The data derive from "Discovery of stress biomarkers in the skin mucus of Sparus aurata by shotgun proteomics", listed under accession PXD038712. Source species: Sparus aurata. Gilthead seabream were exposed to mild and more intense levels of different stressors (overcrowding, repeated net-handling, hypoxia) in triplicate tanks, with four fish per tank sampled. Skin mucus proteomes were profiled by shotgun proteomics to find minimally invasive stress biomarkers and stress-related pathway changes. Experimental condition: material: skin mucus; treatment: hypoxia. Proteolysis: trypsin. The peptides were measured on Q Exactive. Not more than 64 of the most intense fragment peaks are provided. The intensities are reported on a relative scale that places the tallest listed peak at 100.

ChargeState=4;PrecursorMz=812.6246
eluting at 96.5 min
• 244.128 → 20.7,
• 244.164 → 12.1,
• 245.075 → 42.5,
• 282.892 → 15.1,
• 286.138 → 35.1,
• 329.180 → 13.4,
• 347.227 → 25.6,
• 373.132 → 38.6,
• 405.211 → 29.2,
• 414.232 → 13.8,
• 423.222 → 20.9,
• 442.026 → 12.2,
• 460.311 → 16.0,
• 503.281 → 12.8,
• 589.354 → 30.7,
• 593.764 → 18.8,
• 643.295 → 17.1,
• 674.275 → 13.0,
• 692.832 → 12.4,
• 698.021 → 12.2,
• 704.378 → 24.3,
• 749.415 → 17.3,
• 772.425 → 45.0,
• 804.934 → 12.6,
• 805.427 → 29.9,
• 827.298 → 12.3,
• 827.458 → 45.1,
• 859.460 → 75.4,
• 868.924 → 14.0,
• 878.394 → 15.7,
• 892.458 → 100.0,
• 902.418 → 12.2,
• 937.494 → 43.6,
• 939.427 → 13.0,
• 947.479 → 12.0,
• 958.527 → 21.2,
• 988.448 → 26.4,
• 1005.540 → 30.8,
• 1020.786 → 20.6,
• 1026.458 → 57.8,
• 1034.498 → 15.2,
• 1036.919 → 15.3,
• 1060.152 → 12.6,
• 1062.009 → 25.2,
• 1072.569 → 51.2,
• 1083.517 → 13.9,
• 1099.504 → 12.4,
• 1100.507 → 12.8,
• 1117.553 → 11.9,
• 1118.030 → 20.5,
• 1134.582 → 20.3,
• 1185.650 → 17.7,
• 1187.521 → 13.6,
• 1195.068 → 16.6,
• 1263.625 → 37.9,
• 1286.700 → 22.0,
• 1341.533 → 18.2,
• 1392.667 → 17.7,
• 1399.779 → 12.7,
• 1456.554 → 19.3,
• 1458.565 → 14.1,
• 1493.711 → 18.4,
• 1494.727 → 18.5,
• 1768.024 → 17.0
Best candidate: AVDEQMGEHQGETVDKTEEEISTDELTVK
Estimated probability: 99%
Other candidates: none
Modified residues: none
Error: -0.9 ppm
Share of listed intensity explained: 39%
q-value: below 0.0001
From protein: Trichohyalin-like (LOC115580185, A0A671TIU8)
Observed mass: 3246.469 Da
Stretches of unproven order: A1-V2, E4-Q5, G7-Q10, G11-V14, D15-K16, T27-K29
Fragment matches: 347.227 is y3 +TVK; 460.311 is y4 +L; 589.354 is y5 +E; 704.378 is y6 +D; 805.427 is y7 +T; 892.458 is y8 +S; 1005.540 is y9 +I; 1134.582 is y10 +E; 1263.625 is y11 +E; 1392.667 is y12 +E; 1493.711 is y13 +T; 868.924 is y15^2 +DK; 1062.009 is y19^2; 902.418 is y24^3; 1026.458 is y27^3 +DEQ; 286.138 is b3 +AVD; 674.275 is b6 +EQM; 1117.553 is y10-NH3; 373.132 is int. DEQ; 1494.727 is y13+i